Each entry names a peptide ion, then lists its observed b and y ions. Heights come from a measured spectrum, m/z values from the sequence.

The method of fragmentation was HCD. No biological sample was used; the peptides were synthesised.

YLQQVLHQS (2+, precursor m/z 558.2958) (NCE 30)
106.050	50	y_1
234.108	230	y_2
277.155	759	b_2
292.164	20	y_5(2+)
356.193	529	y_6(2+)
371.167	999	y_3
405.213	310	b_3
420.222	220	y_7(2+)
441.745	20	b_7(2+)
476.764	100	y_8(2+)
484.251	619	y_4
505.775	20	b_8(2+)
533.272	130	b_4
583.320	509	y_5
632.340	90	b_5
711.378	519	y_6
745.424	70	b_6
839.437	779	y_7
882.483	50	b_7
952.521	200	y_8

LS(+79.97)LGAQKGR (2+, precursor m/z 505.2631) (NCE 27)
175.119	60	y_1
232.140	190	y_2
280.169	60	y_5(2+)
281.090	60	b_2
308.680	300	y_6(2+)
360.235	170	y_3
365.222	390	y_7(2+)
448.721	110	y_8(2+)
488.294	300	y_4
559.331	150	y_5
616.353	999	y_6
729.437	150	y_7

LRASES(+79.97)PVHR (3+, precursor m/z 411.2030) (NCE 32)
156.593	50	y_2(2+)
175.119	310	y_1
206.127	20	y_3(2+)
254.653	589	y_4(2+)
270.192	80	b_2
312.178	699	y_2
341.230	60	b_3
411.246	619	y_3
428.262	10	b_4
508.299	999	y_4
557.304	20	b_5
724.303	70	b_6

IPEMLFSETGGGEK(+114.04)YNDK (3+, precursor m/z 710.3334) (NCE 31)
147.113	300	y_1
211.144	300	b_2
262.140	300	y_2
340.187	270	b_3
376.183	470	y_3
391.196	130	y_5(2+)
455.717	190	y_6(2+)
471.227	809	b_4
484.228	480	y_7(2+)
512.738	430	y_8(2+)
539.246	799	y_4
541.249	519	y_9(2+)
584.311	340	b_5
591.773	559	y_10(2+)
656.294	60	y_11(2+)
699.810	240	y_12(2+)
731.380	290	b_6
773.344	450	y_13(2+)
781.384	579	y_5
818.412	120	b_7
829.886	140	y_14(2+)
895.407	190	y_15(2+)
910.427	260	y_6
947.454	180	b_8
959.928	120	y_16(2+)
967.448	490	y_7
1008.454	320	y_17(2+)
1024.469	529	y_8
1048.502	50	b_9
1081.491	999	y_9
1182.539	490	y_10
1311.581	140	y_11
1398.613	250	y_12
1545.682	110	y_13

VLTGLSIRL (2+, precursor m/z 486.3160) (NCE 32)
213.160	170	b_2
288.203	20	y_2
314.207	20	b_3
371.229	30	b_4
401.287	30	y_3
488.319	180	y_4
601.403	80	y_5
658.425	310	y_6
759.472	999	y_7
872.556	100	y_8

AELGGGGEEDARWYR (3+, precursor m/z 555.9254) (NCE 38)
175.119	220	y_1
201.087	450	b_2
314.171	10	b_3
338.182	50	y_2
376.204	549	y_5(2+)
433.717	70	y_6(2+)
498.238	90	y_7(2+)
524.262	110	y_3
562.760	20	y_8(2+)
591.270	60	y_9(2+)
619.781	110	y_10(2+)
648.292	250	y_11(2+)
676.803	999	y_12(2+)
733.345	400	y_13(2+)
751.400	40	y_5